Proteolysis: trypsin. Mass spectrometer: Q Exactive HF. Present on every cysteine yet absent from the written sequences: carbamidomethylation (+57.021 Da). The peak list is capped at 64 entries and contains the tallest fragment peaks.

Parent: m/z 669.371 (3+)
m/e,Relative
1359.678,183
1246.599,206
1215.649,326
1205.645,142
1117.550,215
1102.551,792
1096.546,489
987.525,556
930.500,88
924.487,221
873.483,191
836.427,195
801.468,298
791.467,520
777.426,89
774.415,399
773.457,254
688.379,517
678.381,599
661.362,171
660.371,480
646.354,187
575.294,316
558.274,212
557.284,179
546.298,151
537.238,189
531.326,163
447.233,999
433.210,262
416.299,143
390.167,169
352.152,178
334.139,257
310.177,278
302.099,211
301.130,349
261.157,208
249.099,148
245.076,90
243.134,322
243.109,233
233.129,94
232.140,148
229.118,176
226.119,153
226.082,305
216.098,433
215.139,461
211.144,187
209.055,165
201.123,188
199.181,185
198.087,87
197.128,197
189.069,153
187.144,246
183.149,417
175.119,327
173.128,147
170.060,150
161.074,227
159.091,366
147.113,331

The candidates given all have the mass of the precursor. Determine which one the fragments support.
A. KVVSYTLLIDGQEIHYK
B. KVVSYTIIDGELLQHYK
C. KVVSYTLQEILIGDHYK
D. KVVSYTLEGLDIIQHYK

Option B, KVVSYTIIDGELLQHYK.

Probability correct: 0.99
Identified fragments:
147.11  y1
187.14  internal TI-CO
197.13  internal TI-H2O
201.12  internal ID-CO
211.14  b2-NH3
215.14  internal TI
229.12  internal ID
243.13  internal EL
301.13  internal HY
302.10  internal DGE
310.18  y2
334.14  internal SYT-H2O
352.15  internal SYT
447.23  y3
557.28  y4-H2O
558.27  y4-NH3
575.29  y4
660.37  b6-H2O
661.36  b6-NH3
678.38  b6
688.38  y5
773.46  b7-H2O
791.47  b7
801.47  y6
930.50  y7
987.53  y8
1102.55  y9
1205.65  b11
1215.65  y10